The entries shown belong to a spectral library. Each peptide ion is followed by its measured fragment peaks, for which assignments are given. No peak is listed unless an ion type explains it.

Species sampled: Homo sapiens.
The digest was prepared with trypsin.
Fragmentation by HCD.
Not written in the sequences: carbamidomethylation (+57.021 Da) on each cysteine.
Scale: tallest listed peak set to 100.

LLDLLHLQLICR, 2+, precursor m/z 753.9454
101.071 10% <imm Q>; 110.071 33% <imm H>; 112.087 4% <imm R-NH3>; 175.119 31% <y1>;
199.180 41% <a2>; 201.123 15% <int LD-CO>; 223.155 8% <int LH-CO>; 227.176 35% <b2>;
229.118 15% <int LD>; 242.149 4% <int LQ>; 251.150 24% <int LH>; 318.122 8% <y2-NH3>;
335.148 17% <y2>; 342.202 100% <b3>; 364.234 9% <int LLH>; 427.292 17% <a4>;
448.236 14% <y3>; 455.286 26% <b4>; 470.263 46% <y7++>; 479.260 4% <int DLLH>;
526.803 13% <y8++>; 561.316 17% <y4>; 583.342 9% <y9++>; 640.863 16% <y10++>;
677.430 8% <a6>; 689.374 42% <y5>; 697.405 8% <y11++>; 705.431 15% <b6>;
745.426 4% <precursor-NH3++>; 802.460 65% <y6>; 818.509 8% <b7>; 939.521 88% <y7>;
1052.603 28% <y8>; 1280.717 16% <y10>
Posterior probability: 99%

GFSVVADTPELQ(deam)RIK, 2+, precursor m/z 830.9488
120.081 46% <imm F>; 129.103 100% <y1-H2O>; 130.087 13% <y1-NH3>; 143.118 26% <int VA-CO>;
147.113 29% <y1>; 159.113 22% <int SV-CO>; 171.113 14% <int VA>; 177.102 23% <a2>;
187.108 18% <int SV>; 205.098 38% <b2>; 260.197 12% <y2>; 268.165 12% <int SVV-H2O>;
274.119 81% <b3-H2O>; 286.176 14% <int SVV>; 292.129 81% <b3>; 363.203 15% <a4>;
373.188 84% <b4-H2O>; 391.198 37% <b4>; 472.258 14% <b5-H2O>; 658.427 11% <y5>;
787.470 46% <y6>; 867.493 17% <y7-NH3>; 884.520 66% <y7>; 985.566 28% <y8>;
1083.572 17% <y9-NH3>; 1100.599 37% <y9>; 1154.609 26% <y10-NH3>; 1171.633 71% <y10>;
1253.673 20% <y11-NH3>; 1270.703 36% <y11>
Posterior probability: 98%

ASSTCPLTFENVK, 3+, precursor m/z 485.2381
120.081 48% <imm F>; 129.103 17% <y1-H2O>; 130.087 9% <y1-NH3>; 131.082 29% <a2>;
133.043 37% <imm C(cam)>; 147.113 20% <y1>; 159.077 24% <b2>; 183.150 22% <int PL-CO>;
211.145 8% <int PL>; 221.129 19% <int TF-CO>; 228.098 8% <b3-H2O>; 244.093 9% <int EN>;
246.182 11% <y2>; 249.124 16% <int TF>; 262.086 9% <int TC>; 277.119 8% <int FE>;
312.193 7% <int PLT>; 318.672 6% <y5++>; 329.146 9% <b4-H2O>; 343.199 8% <y3-NH3>;
360.225 23% <y3>; 378.167 7% <int TFE>; 391.162 16% <int FEN>; 465.259 9% <y8-H2O++>;
471.258 9% <y4-H2O>; 489.178 20% <b5-H2O>; 489.267 30% <y4>; 492.209 14% <int TFEN>;
507.188 20% <b5>; 545.275 11% <y9-H2O++>; 586.232 8% <b6-H2O>; 604.239 7% <b6>;
636.336 55% <y5>; 719.373 6% <y6-H2O>; 737.384 100% <y6>; 832.463 7% <y7-H2O>;
850.469 12% <y7>; 929.509 27% <y8-H2O>; 947.520 25% <y8>
Posterior probability: 99%